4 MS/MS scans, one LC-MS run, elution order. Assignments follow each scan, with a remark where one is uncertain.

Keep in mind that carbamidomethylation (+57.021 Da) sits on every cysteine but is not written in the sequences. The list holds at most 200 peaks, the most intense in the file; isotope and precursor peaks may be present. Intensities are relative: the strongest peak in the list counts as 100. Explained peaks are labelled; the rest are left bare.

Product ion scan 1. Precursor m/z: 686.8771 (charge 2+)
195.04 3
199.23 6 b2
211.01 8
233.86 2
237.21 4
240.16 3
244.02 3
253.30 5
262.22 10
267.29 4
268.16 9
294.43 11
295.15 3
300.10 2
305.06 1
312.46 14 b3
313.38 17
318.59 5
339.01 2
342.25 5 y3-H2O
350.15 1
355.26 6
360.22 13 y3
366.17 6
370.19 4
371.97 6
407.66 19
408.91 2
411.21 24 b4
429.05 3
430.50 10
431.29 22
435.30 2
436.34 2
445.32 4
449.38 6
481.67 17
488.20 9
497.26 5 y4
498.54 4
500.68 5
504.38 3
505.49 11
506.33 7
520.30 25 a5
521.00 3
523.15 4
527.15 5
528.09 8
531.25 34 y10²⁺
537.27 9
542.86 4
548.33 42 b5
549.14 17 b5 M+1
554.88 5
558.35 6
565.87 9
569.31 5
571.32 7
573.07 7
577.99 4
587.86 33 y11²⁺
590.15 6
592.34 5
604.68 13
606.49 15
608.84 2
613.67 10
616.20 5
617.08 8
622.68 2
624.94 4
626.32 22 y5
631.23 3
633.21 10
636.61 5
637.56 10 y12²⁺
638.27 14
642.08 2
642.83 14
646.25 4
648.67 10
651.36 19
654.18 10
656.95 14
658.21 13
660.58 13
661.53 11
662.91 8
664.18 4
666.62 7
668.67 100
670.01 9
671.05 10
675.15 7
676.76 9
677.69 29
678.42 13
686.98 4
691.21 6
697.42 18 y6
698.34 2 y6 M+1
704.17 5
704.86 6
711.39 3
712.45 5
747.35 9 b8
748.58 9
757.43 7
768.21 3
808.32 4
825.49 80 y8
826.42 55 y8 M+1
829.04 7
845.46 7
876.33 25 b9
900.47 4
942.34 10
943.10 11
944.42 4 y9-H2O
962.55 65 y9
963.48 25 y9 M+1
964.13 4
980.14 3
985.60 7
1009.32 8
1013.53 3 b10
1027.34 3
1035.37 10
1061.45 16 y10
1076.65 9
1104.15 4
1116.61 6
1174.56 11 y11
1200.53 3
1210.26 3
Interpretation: VVIVHGAAEHQGR
Estimated confidence: very strong
Precursor neutral mass: 1371.740 Da; Cleavage: one end was not made by the enzyme

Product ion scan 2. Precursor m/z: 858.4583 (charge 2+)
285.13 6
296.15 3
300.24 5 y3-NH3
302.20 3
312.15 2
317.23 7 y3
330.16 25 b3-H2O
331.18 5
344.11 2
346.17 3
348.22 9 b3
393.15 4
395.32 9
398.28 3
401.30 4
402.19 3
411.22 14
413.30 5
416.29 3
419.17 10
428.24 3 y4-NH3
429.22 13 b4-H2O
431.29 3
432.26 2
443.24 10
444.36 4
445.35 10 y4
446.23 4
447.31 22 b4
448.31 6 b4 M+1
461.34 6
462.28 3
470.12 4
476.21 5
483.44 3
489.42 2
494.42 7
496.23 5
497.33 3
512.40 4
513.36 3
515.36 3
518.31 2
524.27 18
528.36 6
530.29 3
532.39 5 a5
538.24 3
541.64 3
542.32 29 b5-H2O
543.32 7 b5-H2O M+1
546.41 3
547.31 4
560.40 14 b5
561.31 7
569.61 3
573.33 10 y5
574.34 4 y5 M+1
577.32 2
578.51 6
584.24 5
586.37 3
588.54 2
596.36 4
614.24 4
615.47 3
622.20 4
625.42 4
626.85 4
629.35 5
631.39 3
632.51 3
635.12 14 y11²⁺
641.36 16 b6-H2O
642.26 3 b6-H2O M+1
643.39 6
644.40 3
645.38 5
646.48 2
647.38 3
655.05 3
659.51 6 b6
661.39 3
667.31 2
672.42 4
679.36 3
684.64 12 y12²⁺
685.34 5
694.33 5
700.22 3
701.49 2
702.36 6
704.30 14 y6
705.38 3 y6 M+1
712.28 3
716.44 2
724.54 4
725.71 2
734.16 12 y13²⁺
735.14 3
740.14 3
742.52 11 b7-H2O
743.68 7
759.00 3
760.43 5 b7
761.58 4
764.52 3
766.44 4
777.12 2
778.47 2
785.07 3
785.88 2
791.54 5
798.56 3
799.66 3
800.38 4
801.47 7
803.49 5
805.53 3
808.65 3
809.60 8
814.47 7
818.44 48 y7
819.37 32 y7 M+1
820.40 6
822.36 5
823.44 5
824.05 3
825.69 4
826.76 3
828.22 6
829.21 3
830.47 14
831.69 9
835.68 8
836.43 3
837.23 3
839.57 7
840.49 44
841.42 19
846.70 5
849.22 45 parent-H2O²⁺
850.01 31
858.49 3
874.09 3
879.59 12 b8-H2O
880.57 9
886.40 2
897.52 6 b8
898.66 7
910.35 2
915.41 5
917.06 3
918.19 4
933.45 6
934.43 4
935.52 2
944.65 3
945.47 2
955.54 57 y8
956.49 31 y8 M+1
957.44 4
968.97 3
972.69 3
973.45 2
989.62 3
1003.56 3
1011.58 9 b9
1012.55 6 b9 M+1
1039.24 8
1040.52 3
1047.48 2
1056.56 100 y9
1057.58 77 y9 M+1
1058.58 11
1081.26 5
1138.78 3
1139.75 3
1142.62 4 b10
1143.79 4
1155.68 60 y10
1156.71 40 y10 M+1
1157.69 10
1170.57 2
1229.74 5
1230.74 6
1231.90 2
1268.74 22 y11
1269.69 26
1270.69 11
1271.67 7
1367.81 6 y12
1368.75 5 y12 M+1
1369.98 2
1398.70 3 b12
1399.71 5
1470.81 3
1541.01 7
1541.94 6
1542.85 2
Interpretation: FTVVIVTHNMQQAAR picked at isotope +1
Estimated confidence: strong
Precursor neutral mass: 1714.902 Da (M+1 peak)

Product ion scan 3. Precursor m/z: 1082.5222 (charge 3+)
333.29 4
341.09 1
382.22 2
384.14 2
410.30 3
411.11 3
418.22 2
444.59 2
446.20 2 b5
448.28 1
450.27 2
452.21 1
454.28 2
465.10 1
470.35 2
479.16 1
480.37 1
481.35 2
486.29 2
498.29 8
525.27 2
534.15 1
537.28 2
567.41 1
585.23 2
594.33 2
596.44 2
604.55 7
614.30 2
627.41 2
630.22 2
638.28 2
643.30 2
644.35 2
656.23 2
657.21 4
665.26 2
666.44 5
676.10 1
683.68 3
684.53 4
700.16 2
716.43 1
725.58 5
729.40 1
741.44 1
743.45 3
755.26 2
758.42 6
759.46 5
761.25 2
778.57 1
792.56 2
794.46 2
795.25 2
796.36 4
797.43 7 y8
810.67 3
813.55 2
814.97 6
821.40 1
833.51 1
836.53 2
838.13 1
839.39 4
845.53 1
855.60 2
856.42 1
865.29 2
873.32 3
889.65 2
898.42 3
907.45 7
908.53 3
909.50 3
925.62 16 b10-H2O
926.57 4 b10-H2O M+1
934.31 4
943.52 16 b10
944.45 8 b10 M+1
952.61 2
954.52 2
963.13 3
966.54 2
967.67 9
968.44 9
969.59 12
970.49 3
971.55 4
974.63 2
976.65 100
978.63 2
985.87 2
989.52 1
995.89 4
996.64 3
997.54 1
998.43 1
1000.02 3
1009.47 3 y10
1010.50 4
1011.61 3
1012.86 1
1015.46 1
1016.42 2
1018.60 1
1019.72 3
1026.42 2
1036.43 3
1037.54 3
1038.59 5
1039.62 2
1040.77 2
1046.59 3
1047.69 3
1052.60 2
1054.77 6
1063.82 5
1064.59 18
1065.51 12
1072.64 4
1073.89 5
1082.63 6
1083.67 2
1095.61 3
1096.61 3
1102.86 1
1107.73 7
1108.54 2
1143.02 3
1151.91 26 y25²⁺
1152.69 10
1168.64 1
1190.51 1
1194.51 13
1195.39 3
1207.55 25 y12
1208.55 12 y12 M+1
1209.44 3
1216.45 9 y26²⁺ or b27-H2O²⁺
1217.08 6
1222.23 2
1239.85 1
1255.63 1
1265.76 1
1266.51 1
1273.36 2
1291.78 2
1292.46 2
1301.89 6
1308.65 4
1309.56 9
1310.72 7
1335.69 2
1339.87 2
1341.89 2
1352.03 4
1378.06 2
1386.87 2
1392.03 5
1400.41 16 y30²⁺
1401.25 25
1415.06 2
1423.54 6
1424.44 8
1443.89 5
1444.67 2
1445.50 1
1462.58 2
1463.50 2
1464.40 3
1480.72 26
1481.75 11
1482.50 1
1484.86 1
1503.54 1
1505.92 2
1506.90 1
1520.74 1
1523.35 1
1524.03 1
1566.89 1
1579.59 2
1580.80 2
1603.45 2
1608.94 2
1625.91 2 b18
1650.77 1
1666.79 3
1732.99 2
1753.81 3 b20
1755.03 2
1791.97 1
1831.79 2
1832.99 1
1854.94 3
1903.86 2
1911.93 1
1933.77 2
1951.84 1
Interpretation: SISASPTGLEPGASPTTAGAAN(deam)VPTPDGHDAQGGR
Estimated confidence: moderate
Close rivals: SISASPTGLEPGASPTTAGAANVPTPDGHDAQ(deam)GGR (very weak)
Precursor neutral mass: 3244.545 Da

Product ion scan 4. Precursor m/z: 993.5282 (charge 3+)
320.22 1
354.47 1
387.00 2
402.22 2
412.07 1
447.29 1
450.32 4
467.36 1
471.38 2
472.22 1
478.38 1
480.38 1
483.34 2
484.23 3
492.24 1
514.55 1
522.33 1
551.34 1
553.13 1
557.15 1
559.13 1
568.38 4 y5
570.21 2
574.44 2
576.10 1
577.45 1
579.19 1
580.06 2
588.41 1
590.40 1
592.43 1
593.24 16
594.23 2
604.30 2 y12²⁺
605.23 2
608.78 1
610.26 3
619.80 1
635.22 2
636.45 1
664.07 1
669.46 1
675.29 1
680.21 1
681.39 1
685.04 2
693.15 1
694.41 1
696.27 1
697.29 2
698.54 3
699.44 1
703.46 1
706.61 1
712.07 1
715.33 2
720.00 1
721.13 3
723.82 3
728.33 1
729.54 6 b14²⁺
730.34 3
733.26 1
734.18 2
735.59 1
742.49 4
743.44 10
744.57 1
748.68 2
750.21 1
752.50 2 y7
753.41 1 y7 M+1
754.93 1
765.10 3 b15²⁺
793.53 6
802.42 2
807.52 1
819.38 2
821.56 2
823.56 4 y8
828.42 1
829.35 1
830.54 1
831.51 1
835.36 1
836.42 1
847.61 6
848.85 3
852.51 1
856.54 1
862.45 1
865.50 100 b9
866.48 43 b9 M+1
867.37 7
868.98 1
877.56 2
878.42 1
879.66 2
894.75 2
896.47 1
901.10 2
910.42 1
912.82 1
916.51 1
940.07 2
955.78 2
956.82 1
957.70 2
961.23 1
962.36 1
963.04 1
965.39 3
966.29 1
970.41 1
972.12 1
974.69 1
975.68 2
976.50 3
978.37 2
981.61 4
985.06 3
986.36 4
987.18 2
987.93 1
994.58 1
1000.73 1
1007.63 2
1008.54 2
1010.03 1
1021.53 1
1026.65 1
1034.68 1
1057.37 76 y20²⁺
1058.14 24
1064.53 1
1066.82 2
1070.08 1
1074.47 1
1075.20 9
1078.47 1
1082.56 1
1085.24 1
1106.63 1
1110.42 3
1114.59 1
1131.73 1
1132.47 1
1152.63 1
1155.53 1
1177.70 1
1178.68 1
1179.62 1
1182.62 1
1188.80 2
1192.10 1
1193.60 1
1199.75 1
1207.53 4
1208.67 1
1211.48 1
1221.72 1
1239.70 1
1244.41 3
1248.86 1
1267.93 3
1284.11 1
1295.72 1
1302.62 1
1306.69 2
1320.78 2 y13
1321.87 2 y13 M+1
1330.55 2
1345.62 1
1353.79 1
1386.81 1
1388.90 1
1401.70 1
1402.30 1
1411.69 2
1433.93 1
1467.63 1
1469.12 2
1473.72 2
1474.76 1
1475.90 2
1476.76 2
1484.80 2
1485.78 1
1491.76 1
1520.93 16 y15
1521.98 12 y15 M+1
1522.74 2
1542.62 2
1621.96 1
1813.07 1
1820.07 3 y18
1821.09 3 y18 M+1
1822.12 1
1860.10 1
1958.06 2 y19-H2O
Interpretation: ASAPRPAVDHRPSDAELAEIAAALPAQPR picked at isotope +1
Estimated confidence: very strong
Precursor neutral mass: 2977.563 Da (M+1 peak)

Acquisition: The sample was sourced from Cutibacterium granulosum DSM 20700. Digestion was done with trypsin. For these measurements the instrument was Orbitrap Fusion Lumos and fragmentation was done by CID. Fragments were measured at unit resolution, so match them within 0.5 m/z.